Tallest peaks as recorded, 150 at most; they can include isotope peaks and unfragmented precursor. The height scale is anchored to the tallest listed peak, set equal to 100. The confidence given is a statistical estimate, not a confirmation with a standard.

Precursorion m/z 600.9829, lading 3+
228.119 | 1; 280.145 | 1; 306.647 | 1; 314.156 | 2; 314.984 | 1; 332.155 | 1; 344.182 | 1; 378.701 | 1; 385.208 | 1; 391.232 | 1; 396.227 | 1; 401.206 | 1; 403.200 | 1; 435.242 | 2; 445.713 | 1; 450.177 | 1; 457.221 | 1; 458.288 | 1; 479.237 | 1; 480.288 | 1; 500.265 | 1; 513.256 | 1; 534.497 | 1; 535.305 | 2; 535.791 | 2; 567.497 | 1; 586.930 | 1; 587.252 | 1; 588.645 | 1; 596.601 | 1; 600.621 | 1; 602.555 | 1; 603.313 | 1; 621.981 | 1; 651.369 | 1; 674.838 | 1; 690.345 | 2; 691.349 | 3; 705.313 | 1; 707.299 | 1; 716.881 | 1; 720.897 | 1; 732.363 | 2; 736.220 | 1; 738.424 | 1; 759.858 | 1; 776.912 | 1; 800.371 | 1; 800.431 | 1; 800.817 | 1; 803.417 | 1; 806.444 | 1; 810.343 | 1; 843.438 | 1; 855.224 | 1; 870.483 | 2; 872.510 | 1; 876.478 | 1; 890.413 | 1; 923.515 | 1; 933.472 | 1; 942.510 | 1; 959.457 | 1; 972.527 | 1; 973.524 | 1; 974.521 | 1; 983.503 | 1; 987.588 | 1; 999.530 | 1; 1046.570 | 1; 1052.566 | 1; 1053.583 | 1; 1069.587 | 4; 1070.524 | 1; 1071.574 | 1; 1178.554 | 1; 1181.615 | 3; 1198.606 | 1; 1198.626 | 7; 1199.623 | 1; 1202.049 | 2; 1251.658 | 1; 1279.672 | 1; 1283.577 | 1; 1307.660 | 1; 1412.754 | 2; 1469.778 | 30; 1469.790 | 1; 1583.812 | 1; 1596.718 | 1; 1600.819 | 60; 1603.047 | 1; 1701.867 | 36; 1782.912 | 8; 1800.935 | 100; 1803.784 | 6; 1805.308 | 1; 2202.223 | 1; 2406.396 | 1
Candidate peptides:
1) VTMGK(+86.04)EPPHLMSIFK (40%)
Neutral mass: 1799.927 Da
Identified fragments:
b3-H2O: 314.156
K(+86.04)E internal: 344.182
MGK(+86.04) internal: 403.200
b5: 603.313
b6: 732.363
y6: 738.424
y8: 972.527
y8 isotope: 973.524
y8 2nd isotope: 974.521
y9-NH3: 1052.566
y9: 1069.587
y10-NH3: 1181.615
y10: 1198.626
y10 isotope: 1199.623
b11: 1307.660
y11: 1412.754
y12: 1469.778
y13-NH3: 1583.812
y13: 1600.819
y14: 1701.867
parent: 1800.935

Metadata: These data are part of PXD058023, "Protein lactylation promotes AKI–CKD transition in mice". Derived from Mus musculus. The sample: material: kidney. Digestion of the proteins employed trypsin. The instrument in this experiment was timsTOF Pro. Charge deconvolution was applied to those fragments whose charge was readable.